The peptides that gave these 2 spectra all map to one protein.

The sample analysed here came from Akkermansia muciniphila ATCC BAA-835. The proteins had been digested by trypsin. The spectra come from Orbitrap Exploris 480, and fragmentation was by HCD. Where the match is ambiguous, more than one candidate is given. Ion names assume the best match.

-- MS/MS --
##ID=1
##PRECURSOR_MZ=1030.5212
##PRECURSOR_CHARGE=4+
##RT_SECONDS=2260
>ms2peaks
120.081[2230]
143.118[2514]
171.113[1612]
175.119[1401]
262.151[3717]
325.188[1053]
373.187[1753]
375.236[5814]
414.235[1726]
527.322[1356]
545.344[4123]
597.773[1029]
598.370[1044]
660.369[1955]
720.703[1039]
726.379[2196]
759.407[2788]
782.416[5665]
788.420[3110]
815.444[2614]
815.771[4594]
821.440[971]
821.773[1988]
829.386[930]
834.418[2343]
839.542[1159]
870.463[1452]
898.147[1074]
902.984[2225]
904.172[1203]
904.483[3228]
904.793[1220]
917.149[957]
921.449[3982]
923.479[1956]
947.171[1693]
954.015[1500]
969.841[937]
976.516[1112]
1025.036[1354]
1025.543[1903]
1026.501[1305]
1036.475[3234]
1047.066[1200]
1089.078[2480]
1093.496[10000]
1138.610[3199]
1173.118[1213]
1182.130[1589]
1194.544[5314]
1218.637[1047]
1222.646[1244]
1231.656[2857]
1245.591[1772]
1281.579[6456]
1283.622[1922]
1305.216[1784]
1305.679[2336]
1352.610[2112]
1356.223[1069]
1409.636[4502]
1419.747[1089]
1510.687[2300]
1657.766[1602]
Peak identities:
175.119: y1 +R
262.151: y2 +S
375.236: y3 +L
545.344: y5 +GI
660.369: y6 +D
834.418: y7 +C[Propionamide]
921.449: y8 +S
1036.475: y9 +D
1093.496: y10 +G
1194.544: y11 +T
597.773: y11++
1281.579: y12 +S
1352.610: y13 +A
1409.636: y14 +G
1510.687: y15 +T
1657.766: y16 +F
829.386: y16++
171.113: b2 +AV
414.235: b5 +TAA
527.322: b6 +L
839.542: b9 +AKI
902.984: b18++
1025.036: b20++ +PF
1089.078: b21++ +Q
726.379: b21+++
1138.610: b22++ +V
759.407: b22+++
1182.130: b23++ +S
788.420: b23+++
1231.656: b24++ +V
821.440: b24+++
870.463: b25+++ +F
1419.747: b28++ +TGA
325.188: b4-H2O
1173.118: b23-H2O++
143.118: a2
373.187: int PFQ
120.081: F immonium
821.773: b24+++ isotope
1025.543: b20++ isotope
Peptide: AVTAALAKIAEAEHEKGNPFQVSVFTGASTGDSC[Propionamide]DGILSR, probability 0.90

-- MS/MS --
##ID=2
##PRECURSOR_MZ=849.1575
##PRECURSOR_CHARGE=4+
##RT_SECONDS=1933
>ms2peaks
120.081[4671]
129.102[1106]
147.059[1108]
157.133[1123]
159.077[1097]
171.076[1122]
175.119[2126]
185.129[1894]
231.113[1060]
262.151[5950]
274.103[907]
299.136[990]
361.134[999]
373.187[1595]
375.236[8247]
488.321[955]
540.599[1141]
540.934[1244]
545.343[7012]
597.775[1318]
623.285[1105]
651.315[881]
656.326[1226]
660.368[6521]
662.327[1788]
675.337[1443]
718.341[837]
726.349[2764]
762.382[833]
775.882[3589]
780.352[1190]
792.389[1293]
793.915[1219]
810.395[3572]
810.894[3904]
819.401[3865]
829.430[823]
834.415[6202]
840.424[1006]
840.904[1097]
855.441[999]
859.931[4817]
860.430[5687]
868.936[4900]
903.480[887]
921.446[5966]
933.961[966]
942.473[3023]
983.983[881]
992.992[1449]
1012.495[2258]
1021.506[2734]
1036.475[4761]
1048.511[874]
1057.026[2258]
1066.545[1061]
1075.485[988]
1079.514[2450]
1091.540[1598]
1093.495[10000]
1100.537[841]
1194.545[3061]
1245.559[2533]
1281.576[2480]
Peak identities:
175.119: y1 +R
262.151: y2 +S
375.236: y3 +L
488.321: y4 +I
545.343: y5 +G
660.368: y6 +D
834.415: y7 +C[Propionamide]
921.446: y8 +S
1036.475: y9 +D
1093.495: y10 +G
1194.545: y11 +T
597.775: y11++
1281.576: y12 +S
185.129: b2 +IA
651.315: b6
780.352: b7 +E
1079.514: b10 +KGN
662.327: b12++ +PF
726.349: b13++ +Q
775.882: b14++ +V
819.401: b15++ +S
868.936: b16++ +V
942.473: b17++ +F
992.992: b18++ +T
1021.506: b19++ +G
1057.026: b20++ +A
1100.537: b21++ +S
1075.485: y10-H2O
810.395: b15-H2O++
810.894: b15-NH3++
859.931: b16-H2O++
860.430: b16-NH3++
933.961: b17-NH3++
983.983: b18-H2O++
1012.495: b19-H2O++
1048.511: b20-NH3++
1091.540: b21-H2O++
157.133: a2
159.077: int TG
274.103: int TGD
361.134: int STGD
373.187: int PFQ
120.081: F immonium
Peptide: IAEAEHEKGNPFQVSVFTGASTGDSC[Propionamide]DGILSR, probability 0.90

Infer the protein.
Succinate CoA transferase (Amuc_0206, B2UMA1).

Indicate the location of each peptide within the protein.
AVTAALAKIAEAEHEKGNPFQVSVFTGASTGDSCDGILSR (34-73), IAEAEHEKGNPFQVSVFTGASTGDSCDGILSR (42-73).

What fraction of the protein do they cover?
40 of 498 residues; coverage 8%.